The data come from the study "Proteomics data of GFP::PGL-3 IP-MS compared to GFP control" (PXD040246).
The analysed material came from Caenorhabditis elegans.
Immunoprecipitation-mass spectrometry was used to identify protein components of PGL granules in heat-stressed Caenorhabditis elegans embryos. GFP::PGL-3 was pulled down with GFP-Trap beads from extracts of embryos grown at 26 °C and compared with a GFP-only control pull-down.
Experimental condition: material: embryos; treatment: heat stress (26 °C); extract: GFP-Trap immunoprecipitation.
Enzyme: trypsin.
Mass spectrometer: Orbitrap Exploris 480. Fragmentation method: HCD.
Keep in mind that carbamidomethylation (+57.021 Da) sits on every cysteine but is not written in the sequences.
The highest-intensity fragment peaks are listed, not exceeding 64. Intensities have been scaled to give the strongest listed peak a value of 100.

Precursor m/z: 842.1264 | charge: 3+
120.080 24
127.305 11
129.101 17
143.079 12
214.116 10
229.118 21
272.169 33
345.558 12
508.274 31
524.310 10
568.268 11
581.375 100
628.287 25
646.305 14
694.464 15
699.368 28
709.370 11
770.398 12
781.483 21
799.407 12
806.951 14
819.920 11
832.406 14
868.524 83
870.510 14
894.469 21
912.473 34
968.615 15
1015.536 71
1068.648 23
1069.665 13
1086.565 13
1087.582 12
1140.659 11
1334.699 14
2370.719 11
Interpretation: AAAPATSQTIPTSSTATVSSIPLVPR (good)
Elemental formula: C109H186N30O38
Calculated mass: 2523.3544 Da
Error: +1.2 ppm
Explained intensity: 47%
Measured neutral mass: 2523.357 Da
Identified fragments:
- 581.375: y5
- 868.524: y8
- 912.473: b10
- 272.169: y2
- 1068.648: y10
- 894.469: b10-H2O
- 781.483: y7
- 694.464: y6
- 806.951: y16^2
- 799.407: b9
- 143.079: b2
- 214.116: b3